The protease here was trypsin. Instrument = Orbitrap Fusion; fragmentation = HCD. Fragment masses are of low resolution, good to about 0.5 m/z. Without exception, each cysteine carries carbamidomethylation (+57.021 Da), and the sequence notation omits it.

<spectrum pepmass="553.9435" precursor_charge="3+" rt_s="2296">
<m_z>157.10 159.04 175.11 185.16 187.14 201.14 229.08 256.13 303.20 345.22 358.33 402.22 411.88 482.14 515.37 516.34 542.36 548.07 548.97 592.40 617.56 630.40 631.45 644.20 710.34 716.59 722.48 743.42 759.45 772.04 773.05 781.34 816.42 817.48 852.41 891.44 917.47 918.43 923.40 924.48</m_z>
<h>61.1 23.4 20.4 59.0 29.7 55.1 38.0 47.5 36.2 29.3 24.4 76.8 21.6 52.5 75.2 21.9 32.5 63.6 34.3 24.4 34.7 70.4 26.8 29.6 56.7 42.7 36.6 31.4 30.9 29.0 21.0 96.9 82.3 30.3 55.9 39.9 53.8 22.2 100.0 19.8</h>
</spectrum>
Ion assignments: no assignments
Peptide matches: unidentified